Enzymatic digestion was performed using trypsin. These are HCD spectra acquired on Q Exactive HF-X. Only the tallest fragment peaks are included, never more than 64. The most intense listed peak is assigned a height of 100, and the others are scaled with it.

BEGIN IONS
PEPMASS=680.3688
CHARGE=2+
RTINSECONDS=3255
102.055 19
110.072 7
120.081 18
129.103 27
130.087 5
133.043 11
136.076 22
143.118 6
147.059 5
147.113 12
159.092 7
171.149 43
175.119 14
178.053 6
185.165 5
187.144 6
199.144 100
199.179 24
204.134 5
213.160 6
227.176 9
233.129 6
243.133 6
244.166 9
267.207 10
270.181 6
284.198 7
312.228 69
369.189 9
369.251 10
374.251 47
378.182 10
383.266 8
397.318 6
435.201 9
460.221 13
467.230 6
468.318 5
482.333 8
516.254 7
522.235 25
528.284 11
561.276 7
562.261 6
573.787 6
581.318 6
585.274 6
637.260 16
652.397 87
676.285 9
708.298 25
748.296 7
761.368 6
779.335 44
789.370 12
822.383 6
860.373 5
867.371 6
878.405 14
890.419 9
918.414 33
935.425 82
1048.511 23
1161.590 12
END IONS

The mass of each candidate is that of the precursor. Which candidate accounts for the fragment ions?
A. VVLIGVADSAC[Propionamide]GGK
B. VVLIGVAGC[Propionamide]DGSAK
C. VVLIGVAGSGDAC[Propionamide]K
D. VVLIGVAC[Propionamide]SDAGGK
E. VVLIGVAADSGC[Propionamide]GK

E: VVLIGVAADSGC[Propionamide]GK. Matched b and y ions by option: 12 for A, 10 for B, 10 for C, 11 for D and 15 for E.

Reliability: 90%
Fragment annotation:
ion	m/z
b2	199.144
y10	935.425
b3	312.228
y8	779.335
a2	171.149
y1-H2O	129.103
y7	708.298
y5	522.235
internal LI-CO	199.179
y11	1048.511
y6	637.260
y9	878.405
y1	147.113
y12	1161.590
y3	378.182
y4	435.201
internal LI	227.176
internal VLIG	383.266
b5	482.333
internal LIG	284.198
internal IGV	270.181
internal VL	213.160
y2	204.134
y1-NH3	130.087
internal VL-CO	185.165